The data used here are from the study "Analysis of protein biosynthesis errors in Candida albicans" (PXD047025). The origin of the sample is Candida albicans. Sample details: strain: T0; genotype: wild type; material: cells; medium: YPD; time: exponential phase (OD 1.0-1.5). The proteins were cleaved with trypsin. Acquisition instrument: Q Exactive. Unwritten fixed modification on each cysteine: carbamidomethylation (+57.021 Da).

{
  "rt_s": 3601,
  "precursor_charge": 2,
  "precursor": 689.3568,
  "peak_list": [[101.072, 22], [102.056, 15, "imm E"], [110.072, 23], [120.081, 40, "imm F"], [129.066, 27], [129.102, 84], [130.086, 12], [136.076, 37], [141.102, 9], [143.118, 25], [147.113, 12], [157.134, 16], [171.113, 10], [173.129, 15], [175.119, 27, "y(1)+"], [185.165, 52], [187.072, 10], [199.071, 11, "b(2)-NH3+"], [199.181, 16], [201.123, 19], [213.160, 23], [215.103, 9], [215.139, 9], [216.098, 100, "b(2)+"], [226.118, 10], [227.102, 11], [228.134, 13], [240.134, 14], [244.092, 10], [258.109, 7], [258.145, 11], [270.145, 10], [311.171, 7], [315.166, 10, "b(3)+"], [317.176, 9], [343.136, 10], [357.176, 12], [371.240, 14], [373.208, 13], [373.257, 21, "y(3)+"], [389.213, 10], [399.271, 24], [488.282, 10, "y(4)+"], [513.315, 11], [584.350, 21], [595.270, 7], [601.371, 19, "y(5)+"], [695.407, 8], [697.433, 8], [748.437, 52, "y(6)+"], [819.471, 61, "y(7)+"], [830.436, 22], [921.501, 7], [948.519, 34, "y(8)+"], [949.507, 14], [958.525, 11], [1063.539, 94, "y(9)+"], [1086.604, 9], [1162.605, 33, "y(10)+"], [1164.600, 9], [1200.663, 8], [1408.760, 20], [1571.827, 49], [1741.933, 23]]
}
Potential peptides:
1. TNVDEAFIDVVR (prob. 99%)
Modified residues: none
Molecular formula: C60H96N16O21
Cleavages seen: 9 of 11
Protein: Ras-related protein RSR1 (RSR1, P52498)
Order not shown by the fragments: T1-N2